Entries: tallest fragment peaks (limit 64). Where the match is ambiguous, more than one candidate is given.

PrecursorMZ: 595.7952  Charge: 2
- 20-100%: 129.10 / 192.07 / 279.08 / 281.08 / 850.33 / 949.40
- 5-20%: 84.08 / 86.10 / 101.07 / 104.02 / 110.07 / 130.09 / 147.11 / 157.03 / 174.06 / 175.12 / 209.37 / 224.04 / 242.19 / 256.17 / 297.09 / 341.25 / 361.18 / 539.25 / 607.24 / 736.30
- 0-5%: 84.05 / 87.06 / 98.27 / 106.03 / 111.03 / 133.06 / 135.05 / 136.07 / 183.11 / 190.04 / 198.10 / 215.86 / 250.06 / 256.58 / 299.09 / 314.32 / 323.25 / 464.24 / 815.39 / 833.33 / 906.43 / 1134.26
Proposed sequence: LKVNEMDGER
Confidence in the match: 99%
Modifications: none | Monoisotopic mass: 1189.5761 Da | Precursor error: -0.2 ppm | Explained intensity: 33% | Bonds covered: 7 of 9 | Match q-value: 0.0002 | Protein match: Liprin-beta-1 (Ppfibp1, Q8C8U0)
Peak assignments:
y1: 175.12
y3: 361.18
y5: 607.24
y6: 736.30
y7: 850.33
y8: 949.40
y9^2: 539.25
b2: 242.19
b3: 341.25
b3-H2O: 323.25
E-H2O immonium: 84.05
K-NH3 immonium: 84.08
L/I immonium: 86.10
N immonium: 87.06

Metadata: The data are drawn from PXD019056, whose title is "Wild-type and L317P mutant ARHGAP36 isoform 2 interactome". The sample was sourced from Mus musculus. Conditions of this sample: strain: NIH-3T3; material: fibroblast cells; treatment: retroviral transduction of ARHGAP36-LAP; time: 24 hours after transduction; medium: DMEM with 10% calf serum; extract: LAP tandem affinity purification (anti-GFP and S-protein beads), on-bead digest. Proteins were subjected to digestion with trypsin.